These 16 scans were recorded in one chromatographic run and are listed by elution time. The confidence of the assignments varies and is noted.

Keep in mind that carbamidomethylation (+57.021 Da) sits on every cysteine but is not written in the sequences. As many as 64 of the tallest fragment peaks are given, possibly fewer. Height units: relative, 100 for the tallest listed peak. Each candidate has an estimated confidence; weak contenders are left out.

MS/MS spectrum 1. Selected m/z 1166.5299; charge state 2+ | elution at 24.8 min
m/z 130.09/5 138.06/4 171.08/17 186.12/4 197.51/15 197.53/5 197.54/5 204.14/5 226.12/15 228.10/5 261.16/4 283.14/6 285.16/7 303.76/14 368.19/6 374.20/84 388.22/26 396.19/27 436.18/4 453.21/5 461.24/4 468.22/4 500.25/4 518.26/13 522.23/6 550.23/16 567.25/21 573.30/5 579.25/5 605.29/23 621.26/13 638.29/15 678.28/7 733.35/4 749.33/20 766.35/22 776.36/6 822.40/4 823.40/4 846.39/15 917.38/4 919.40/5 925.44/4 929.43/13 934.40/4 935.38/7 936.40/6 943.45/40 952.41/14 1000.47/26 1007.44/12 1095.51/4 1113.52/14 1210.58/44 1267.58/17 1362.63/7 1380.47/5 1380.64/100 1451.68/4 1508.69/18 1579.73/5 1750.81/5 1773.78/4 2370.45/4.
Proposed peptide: GEP[Oxidation]GPQGNAGAP[Oxidation]GPP[Oxidation]GPP[Oxidation]GASGSP[Oxidation]GGK (65%)
Assignments: y16 (1380.64) | y4 (374.20) | y14 (1210.58) | y11 (943.45) | int P[Oxidation]GPQ (396.19) | y12 (1000.47) | y7 (605.29) | int P[Oxidation]GPQGN (567.25) | y18 (1508.69) | int P[Oxidation]G (171.08) | y15 (1267.58) | int PQ (226.12) | y10 (846.39) | b11 (952.41) | y13 (1113.52) | y6 (518.26) | b7-H2O (621.26) | y16-H2O (1362.63) | b11-NH3 (935.38) | int GPQ (283.14) | int P[Oxidation]GPQG (453.21) | y19 (1579.73) | y2 (204.14) | y21 (1750.81) | y1-NH3 (130.09) | int P[Oxidation]GG (228.10) | y11-H2O (925.44) | b5-H2O (436.18) | y5 (461.24) | y2-H2O (186.12) | y9 (733.35) | int PQGNA (468.22) | b11-H2O (934.40) | y3 (261.16) | y6-H2O (500.25) | y17 (1451.68) | y13-H2O (1095.51)

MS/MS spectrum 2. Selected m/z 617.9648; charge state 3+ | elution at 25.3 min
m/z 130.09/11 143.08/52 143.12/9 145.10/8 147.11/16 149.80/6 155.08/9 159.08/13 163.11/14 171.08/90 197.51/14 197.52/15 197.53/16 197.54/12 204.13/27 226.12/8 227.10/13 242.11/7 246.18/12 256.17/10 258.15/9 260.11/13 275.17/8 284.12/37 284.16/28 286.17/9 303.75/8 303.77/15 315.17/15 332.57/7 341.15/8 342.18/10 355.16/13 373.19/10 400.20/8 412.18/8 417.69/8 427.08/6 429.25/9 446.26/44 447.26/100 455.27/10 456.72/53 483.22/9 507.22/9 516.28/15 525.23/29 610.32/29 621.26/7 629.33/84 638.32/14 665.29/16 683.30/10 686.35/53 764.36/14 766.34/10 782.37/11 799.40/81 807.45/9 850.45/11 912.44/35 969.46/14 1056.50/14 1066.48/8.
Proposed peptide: TGP[Oxidation]P[Oxidation]GPSGISGP[Oxidation]P[Oxidation]GP[Oxidation]P[Oxidation]GAAGK (35%); else TGPP[Oxidation]GP[Oxidation]SGISGP[Oxidation]P[Oxidation]GP[Oxidation]P[Oxidation]GAAGK (35%)
The site of the modification is ambiguous.
Assignments (top candidate): y7 (629.33) | y9 (799.40) | y8 (686.35) | y10++ (456.72) | int GP[Oxidation]P[Oxidation] (284.12) | y10 (912.44) | int P[Oxidation]P[Oxidation]GPSG (525.23) | y2 (204.13) | y1 (147.11) | b8-H2O (665.29) | y6 (516.28) | y7++ (315.17) | y12 (1056.50) | y11 (969.46) | b2 (159.08) | int P[Oxidation]GPS (355.16) | y1-NH3 (130.09) | y9-NH3 (782.37) | b8 (683.30) | y3-NH3 (258.15) | int P[Oxidation]P[Oxidation]GAAG (483.22) | int GP[Oxidation]P[Oxidation]G (341.15) | y9++ (400.20) | int P[Oxidation]GPSG (412.18) | y3 (275.17) | int GPS (242.11)

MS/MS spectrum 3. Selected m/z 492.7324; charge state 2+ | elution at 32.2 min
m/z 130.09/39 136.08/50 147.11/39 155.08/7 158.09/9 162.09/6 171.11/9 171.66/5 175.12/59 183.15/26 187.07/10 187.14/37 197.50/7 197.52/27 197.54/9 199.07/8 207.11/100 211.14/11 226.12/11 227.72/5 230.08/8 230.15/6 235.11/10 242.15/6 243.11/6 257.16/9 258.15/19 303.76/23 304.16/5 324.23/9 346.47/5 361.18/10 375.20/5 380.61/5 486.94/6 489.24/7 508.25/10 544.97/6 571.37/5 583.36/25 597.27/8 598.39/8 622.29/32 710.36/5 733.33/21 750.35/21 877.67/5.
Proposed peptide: SFQNFGER (99%)
Formula: C43H61N13O14
Precursor error: +4.2 ppm
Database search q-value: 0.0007
Organism: Equus caballus
Peptide ends: one end was not made by the enzyme
Residues the ladder does not order: S1-F2
Assignments: a2 (207.11) | y1 (175.12) | y5 (622.29) | y6 (750.35) | y6-NH3 (733.33) | y3 (361.18) | b2 (235.11) | y4 (508.25) | y1-NH3 (158.09) | y2 (304.16)

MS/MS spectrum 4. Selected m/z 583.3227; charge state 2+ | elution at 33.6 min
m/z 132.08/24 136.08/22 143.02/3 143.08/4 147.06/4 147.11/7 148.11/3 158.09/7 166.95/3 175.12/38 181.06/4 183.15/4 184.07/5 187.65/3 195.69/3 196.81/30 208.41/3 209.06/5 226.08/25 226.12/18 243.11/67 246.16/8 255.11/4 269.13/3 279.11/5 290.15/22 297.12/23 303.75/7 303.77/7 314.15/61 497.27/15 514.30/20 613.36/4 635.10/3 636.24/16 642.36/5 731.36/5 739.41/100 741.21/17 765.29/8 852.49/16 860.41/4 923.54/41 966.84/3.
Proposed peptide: NQALPQPIER (99%)
Formula: C50H84N16O16
Precursor error: +4.9 ppm
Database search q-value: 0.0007
Peptide ends: one end was not made by the enzyme
Residues the ladder does not order: N1-Q2, P7-E9
Assignments: y6 (739.41) | b2 (243.11) | b3 (314.15) | y8 (923.54) | y1 (175.12) | b2-NH3 (226.08) | b3-NH3 (297.12) | y4 (514.30) | int PQ (226.12) | y7 (852.49) | y4-NH3 (497.27) | y1-NH3 (158.09) | y5 (642.36)

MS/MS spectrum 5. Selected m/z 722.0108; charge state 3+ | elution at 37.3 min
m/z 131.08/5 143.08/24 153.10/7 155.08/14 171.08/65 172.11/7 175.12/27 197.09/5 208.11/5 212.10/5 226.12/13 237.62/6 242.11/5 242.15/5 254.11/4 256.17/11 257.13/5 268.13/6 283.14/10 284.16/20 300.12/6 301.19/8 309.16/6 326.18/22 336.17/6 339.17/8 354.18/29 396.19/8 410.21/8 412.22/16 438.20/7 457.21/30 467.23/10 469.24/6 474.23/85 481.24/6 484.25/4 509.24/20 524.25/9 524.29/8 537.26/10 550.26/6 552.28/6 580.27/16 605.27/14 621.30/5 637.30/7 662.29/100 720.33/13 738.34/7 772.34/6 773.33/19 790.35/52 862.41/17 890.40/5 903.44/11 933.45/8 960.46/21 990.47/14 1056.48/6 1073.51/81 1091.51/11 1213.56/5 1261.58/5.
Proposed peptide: GPAGAP[Oxidation]GPP[Oxidation]GAAGTP[Oxidation]GLQGMP[Oxidation]GER (70%)
Assignments: y6 (662.29) | y4 (474.23) | y10 (1073.51) | int P[Oxidation]G (171.08) | y7 (790.35) | y4-NH3 (457.21) | b5 (354.18) | y1 (175.12) | int AA (143.08) | a5 (326.18) | y9 (960.46) | int P[Oxidation]GPP[Oxidation]GA (509.24) | int P[Oxidation]GL (284.16) | y7-NH3 (773.33) | b11 (862.41) | int P[Oxidation]GLQ (412.22) | b13 (990.47) | b2 (155.08) | y5 (605.27) | b3 (226.12) | b14 (1091.51) | y8 (903.44) | y10++ (537.26) | b4 (283.14) | b6 (467.23) | b7 (524.25) | b12 (933.45) | int PAGAP[Oxidation] (410.21) | int AP[Oxidation]GP (339.17) | int P[Oxidation]GPP[Oxidation]G (438.20) | int P[Oxidation]GE (300.12) | b5-H2O (336.17) | int P[Oxidation]GP (268.13) | y10-NH3 (1056.48) | y4++ (237.62) | y7-H2O (772.34) | int P[Oxidation]GLQG (469.24) | b16 (1261.58) | int GAP[Oxidation] (242.11) | int LQ (242.15) | int GAAG (257.13) | b3-H2O (208.11) | y12-H2O (1213.56) | b8 (621.30)

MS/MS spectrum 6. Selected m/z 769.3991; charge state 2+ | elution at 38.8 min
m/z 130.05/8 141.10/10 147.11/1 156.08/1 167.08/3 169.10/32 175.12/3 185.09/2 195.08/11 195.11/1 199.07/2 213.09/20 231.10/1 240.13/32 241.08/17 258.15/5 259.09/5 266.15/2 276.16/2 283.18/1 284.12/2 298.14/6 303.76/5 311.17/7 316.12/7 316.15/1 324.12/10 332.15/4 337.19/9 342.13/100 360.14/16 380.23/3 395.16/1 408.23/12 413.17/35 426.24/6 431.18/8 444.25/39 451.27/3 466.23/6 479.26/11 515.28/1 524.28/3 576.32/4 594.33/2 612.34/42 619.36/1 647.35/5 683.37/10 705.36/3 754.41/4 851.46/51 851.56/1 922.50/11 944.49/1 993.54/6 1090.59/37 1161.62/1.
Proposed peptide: SETAPVAPTAPAPAEK selected as M+1 (55%)
Assignments: y6 (612.34) | y4 (444.25) | y7 (683.37) | y4-H2O (426.24) | y2-H2O (258.15) | b2-H2O (199.07) | y6-H2O (594.33) | y2 (276.16) | y1 (147.11) | y5 (515.28)

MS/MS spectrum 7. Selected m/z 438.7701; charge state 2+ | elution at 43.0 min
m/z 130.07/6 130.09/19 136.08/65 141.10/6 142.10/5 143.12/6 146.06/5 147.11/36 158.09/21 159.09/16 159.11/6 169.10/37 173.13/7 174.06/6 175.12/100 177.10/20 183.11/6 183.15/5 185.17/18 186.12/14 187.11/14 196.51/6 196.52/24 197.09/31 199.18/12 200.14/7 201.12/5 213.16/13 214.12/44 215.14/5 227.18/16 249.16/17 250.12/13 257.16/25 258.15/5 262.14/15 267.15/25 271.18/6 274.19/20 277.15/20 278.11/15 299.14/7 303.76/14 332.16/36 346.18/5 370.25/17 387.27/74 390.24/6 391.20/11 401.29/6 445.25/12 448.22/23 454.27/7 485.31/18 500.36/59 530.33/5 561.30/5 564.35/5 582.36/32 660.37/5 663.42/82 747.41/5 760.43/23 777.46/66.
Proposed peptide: VNYLLVR (99%)
Formula: C41H69N11O10
Precursor error: +3.1 ppm
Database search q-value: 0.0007
Organism: Equus caballus
Peptide ends: one end was not made by the enzyme
Residues the ladder does not order: none
Assignments: y1 (175.12) | y5 (663.42) | y3 (387.27) | y6 (777.46) | Imm-Y (136.08) | y4 (500.36) | b2 (214.12) | b2-NH3 (197.09) | y2-NH3 (257.16) | y6-NH3 (760.43) | y1-NH3 (158.09) | int YL (277.15) | y2 (274.19) | int LV-CO (185.17) | int YL-CO (249.16) | y3-NH3 (370.25) | int LL (227.18) | int NY (278.11) | a2 (186.12) | int LV (213.16) | int NY-CO (250.12) | int LL-CO (199.18) | int NYL (391.20) | int YLL (390.24)

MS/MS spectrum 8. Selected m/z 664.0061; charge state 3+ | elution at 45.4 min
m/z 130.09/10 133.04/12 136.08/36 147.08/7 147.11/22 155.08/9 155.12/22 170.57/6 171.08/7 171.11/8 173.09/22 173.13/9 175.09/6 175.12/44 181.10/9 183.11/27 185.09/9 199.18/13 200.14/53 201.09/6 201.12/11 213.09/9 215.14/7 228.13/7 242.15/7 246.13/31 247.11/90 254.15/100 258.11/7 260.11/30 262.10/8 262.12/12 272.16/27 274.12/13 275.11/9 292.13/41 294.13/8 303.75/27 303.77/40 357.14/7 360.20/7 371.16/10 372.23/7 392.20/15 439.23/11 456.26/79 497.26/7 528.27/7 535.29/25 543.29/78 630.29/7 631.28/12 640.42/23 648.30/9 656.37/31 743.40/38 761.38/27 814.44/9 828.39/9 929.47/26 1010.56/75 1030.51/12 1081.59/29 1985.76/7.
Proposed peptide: QKEFDPTITDASLSPPSR selected as M+1 (99%)
Formula: C86H137N23O31
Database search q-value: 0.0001
Organism: Equus caballus
Residues the ladder does not order: Q1-D5, P6-I8, P15-S17
Assignments: int ASL-H2O (254.15) | y4 (456.26) | y5 (543.29) | y1 (175.12) | y7 (743.40) | y6 (656.37) | int ASL (272.16) | y9 (929.47) | y10 (1030.51) | b5-NH3 (631.28) | y4-NH3 (439.23) | b7-H2O (828.39) | y8 (814.44) | b3-NH3++ (185.09) | b5 (648.30) | int PTITD (528.27) | b5-H2O (630.29)

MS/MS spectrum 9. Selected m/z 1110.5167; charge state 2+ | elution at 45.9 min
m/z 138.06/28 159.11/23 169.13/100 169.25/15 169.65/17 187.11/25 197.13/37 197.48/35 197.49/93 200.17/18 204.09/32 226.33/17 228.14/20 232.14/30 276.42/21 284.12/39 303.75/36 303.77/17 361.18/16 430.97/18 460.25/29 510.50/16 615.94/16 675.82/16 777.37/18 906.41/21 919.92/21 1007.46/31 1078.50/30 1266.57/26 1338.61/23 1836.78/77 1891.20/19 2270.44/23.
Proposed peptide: SVPVPGESEAGMATETTDVEGR selected as M+1 (90%)
Formula: C90H147N25O38S
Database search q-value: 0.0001
Residues the ladder does not order: S1-V2, P3-V4, P5-A10, G11-M12, T16-D18, G21-R22
Assignments: y18 (1836.78) | int PGE (284.12) | y9 (1007.46) | y10 (1078.50) | y2 (232.14) | y4 (460.25) | y12 (1266.57) | b2 (187.11) | a2 (159.11) | y8 (906.41) | y7 (777.37) | y3 (361.18)

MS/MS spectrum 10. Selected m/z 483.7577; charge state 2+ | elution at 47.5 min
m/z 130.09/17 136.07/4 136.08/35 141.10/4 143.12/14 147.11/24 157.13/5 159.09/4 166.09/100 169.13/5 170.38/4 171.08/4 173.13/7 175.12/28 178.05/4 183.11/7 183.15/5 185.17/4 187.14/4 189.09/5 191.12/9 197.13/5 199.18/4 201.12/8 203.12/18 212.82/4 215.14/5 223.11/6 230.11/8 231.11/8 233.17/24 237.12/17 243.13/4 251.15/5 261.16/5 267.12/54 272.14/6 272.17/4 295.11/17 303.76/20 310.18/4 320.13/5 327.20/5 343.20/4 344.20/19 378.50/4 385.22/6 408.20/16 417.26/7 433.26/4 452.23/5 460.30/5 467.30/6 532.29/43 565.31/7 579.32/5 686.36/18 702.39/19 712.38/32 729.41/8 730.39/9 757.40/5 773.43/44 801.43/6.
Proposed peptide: FLRDPTAF (95%)
Formula: C46H67N11O12
Precursor error: +3.9 ppm
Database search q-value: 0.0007
Organism: Equus caballus
Peptide ends: one end was not made by the enzyme
Residues the ladder does not order: F1-L2, P5-T6
Assignments: y1 (166.09) | a7 (773.43) | b4 (532.29) | b6-H2O (712.38) | a2 (233.17) | a6 (702.39) | y2 (237.12) | b6 (730.39) | b3 (417.26) | int LRD (385.22) | b7 (801.43) | b2 (261.16)

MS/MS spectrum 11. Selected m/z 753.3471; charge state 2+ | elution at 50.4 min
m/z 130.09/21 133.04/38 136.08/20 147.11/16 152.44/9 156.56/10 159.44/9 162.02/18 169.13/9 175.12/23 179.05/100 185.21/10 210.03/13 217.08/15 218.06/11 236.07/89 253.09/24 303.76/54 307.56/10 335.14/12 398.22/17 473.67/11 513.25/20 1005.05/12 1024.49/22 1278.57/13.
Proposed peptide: FLHDPAASQGFVGC (90%)
Formula: C67H96N18O20S
Precursor error: +1.8 ppm
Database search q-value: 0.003
Organism: Equus caballus
Peptide ends: one end was not made by the enzyme
Residues the ladder does not order: F1-H3, P5-G10
Assignments: y1 (179.05) | y2 (236.07) | Imm-C(cam) (133.04) | int HD (253.09) | b10 (1024.49) | b4 (513.25) | b3 (398.22) | y3 (335.14) | y2-H2O (218.06)

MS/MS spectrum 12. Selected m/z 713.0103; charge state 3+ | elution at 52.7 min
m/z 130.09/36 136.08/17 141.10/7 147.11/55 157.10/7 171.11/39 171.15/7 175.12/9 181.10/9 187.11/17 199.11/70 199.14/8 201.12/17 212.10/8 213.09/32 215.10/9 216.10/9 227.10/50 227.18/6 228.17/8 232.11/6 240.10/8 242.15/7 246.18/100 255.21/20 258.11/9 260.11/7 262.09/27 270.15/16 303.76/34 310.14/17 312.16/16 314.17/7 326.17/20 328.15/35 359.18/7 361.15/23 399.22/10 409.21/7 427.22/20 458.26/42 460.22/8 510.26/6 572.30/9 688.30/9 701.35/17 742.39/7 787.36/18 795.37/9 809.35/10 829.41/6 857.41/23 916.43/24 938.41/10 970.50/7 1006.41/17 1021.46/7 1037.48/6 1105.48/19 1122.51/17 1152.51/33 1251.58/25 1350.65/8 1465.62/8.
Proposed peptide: TPEVTCVVVDVSQENPDVK and a sodium ion in place of a proton (+21.982 Da), position not fixed by the fragments (90%)
Assignments: y2 (246.18) | b2 (199.11) | y1 (147.11) | int PE (227.10) | y4 (458.26) | a2 (171.11) | y1-NH3 (130.09) | b3 (328.15) | y10 (1152.51) | int PD (213.09) | int TC (262.09) | y11 (1251.58) | y8 (916.43) | int VTC (361.15) | b4 (427.22) | int PEV (326.17) | b7 (787.36) | b10 (1122.51) | int VS (187.11) | int VT (201.12) | y6 (701.35) | b3-H2O (310.14) | int PDV (312.16) | a4 (399.22) | b6 (688.30) | int QE (258.11) | b2-H2O (181.10) | int SQ (216.10) | y5 (572.30) | int DV (215.10) | int VV (199.14) | y2-H2O (228.17) | y12 (1350.65) | int VTCV (460.22) | int QE-H2O (240.10) | int NP (212.10) | int VV-CO (171.15) | b4-H2O (409.21) | int CV (260.11) | int CVV (359.18) | int CV-CO (232.11) | y7 (829.41) | b5-H2O (510.26)

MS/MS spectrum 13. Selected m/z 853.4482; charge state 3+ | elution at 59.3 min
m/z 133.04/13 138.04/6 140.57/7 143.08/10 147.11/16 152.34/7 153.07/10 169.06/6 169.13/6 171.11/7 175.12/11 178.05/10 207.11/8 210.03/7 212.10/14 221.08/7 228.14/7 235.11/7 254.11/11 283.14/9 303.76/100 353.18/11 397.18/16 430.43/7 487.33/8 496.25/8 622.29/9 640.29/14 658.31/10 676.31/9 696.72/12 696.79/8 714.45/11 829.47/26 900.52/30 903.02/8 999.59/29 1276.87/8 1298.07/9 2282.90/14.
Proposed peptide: GTSTETVPNANVSGGSVVADLNGLAVK selected as M+1 (65%); else GTSTETVPNAN[Deamidated]VSGGSVVADLNGLAVK (15%); else GTSTETVPN[Deamidated]ANVSGGSVVADLNGLAVK (10%)
The 1 Da shift has two readings: isotope or deamidation.
Assignments (top candidate): y9 (900.52) | y10 (999.59) | y8 (829.47) | int PNAN (397.18) | y1 (147.11) | y7 (714.45) | b7-H2O (658.31) | b7 (676.31) | int PNA (283.14) | int PNANV (496.25) | y5 (487.33)

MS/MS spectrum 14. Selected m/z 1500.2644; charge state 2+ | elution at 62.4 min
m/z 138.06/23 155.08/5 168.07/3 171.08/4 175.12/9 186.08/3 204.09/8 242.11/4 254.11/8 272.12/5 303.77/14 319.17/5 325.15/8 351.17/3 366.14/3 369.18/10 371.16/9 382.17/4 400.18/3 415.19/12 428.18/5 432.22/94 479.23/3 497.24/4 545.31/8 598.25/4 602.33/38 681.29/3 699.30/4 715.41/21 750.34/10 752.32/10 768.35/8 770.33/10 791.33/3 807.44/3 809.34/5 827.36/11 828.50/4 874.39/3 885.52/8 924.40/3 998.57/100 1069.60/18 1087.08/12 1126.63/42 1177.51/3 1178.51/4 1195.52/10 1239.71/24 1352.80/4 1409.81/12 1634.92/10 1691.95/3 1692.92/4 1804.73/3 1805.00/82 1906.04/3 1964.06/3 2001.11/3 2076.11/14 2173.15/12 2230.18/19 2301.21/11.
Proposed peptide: GPSGEP[Oxidation]GTAGPP[Oxidation]GTP[Oxidation]GPQGLLGAP[Oxidation]GILGLP[Oxidation]GSR (70%)
Assignments: y10 (998.57) | y4 (432.22) | y19 (1805.00) | y12 (1126.63) | y6 (602.33) | y13 (1239.71) | y7 (715.41) | y24 (2230.18) | y11 (1069.60) | y22 (2076.11) | y15 (1409.81) | y23 (2173.15) | y4-NH3 (415.19) | y23++ (1087.08) | b10 (827.36) | y25 (2301.21) | y17 (1634.92) | b9 (770.33) | b14 (1195.52) | int PP[Oxidation]GT (369.18) | b9-H2O (752.32) | int PSGE (371.16) | y1 (175.12) | int P[Oxidation]GT-H2O (254.11) | y5 (545.31) | int GPP[Oxidation]G (325.15) | y9 (885.52) | b5 (428.18) | b10-H2O (809.34) | b2 (155.08) | y3 (319.17) | int P[Oxidation]GT (272.12) | y14 (1352.80) | b3 (242.11) | b7 (598.25) | y8 (828.50) | b8 (699.30) | int P[Oxidation]GTAGP (497.24) | b14-H2O isotope (1178.51) | int P[Oxidation]G (171.08) | a5 (400.18) | b11 (924.40) | y18 (1691.95) | b14-H2O (1177.51) | b8-H2O (681.29) | y20 (1906.04)

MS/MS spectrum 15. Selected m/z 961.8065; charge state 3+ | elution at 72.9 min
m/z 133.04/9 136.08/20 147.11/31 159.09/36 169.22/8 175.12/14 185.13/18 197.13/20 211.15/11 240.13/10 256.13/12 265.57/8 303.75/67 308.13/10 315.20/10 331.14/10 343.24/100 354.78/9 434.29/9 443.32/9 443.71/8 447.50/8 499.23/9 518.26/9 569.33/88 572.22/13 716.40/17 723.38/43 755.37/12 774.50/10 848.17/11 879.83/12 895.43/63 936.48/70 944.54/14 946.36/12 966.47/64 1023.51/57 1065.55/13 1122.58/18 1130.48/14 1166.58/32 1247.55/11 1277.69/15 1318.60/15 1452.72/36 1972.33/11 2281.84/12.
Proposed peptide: LAPGCGTTSDSTVALGCLVSGYFPEPVK (90%)
Formula: C126H199N31O42S2
Precursor error: +5.1 ppm
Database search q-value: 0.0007
Peptide ends: one end was not made by the enzyme
Residues the ladder does not order: L1-A2, P3-C5, G6-V13, G16-L18, G21-Y22, P24-E25, P26-V27
Assignments: y3 (343.24) | y5 (569.33) | y8 (936.48) | y9 (1023.51) | y13 (1452.72) | y1 (147.11) | int PV (197.13) | Imm-Y (136.08) | b2 (185.13) | y10 (1122.58) | y6 (716.40) | b14 (1318.60) | b12-H2O (1130.48) | b13 (1247.55) | int LGC (331.14) | int SGY (308.13) | Imm-C(cam) (133.04) | b5 (499.23)

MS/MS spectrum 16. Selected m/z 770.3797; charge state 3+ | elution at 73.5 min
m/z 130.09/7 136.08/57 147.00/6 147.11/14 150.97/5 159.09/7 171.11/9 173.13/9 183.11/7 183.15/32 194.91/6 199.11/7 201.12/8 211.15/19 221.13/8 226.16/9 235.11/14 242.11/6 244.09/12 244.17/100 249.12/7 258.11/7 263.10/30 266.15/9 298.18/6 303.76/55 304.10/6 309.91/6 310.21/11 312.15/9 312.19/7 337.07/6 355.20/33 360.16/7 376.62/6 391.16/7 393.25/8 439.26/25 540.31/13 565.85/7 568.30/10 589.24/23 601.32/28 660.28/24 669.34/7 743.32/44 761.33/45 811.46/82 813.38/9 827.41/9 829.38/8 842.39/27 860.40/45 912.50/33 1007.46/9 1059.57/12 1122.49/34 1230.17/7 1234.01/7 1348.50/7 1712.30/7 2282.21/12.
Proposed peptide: PPACYATVFDQFTPLVEEPK (99%)
Formula: C107H157N23O32S
Precursor error: +3.8 ppm
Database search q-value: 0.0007
Organism: Equus caballus
Peptide ends: one end was not made by the enzyme
Residues the ladder does not order: P1-A3, C4-Y5, P14-L15, V16-E18
Assignments: y2 (244.17) | y7 (811.46) | Imm-Y (136.08) | b7 (761.33) | b8 (860.40) | b7-H2O (743.32) | b10 (1122.49) | y3-H2O (355.20) | y8 (912.50) | int PL-CO (183.15) | int FD (263.10) | y5 (601.32) | b8-H2O (842.39) | int PLVE (439.26) | b6 (660.28) | b5 (589.24) | int PL (211.15) | y1 (147.11) | int YA (235.11) | int DQ (244.09) | y9 (1059.57) | int PLV (310.21) | int PLVEE (568.30) | int TV-CO (173.13) | b9 (1007.46) | y2-H2O (226.16) | b3 (266.15) | int TP-CO (171.11) | int FT-CO (221.13) | int TV (201.12) | y1-NH3 (130.09) | int TPL (312.19) | int TP (199.11) | int FDQ (391.16) | int FT (249.12) | int TV-H2O (183.11)

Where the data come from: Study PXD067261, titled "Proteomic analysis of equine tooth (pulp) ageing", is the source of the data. organism=Equus caballus. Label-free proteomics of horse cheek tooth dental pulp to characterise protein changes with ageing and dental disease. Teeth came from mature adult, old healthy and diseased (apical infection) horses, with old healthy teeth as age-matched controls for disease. Sample conditions: material: dental pulp of cheek tooth; extract: guanidine hydrochloride extract. For digestion, trypsin was used. The instrument was Q Exactive HF.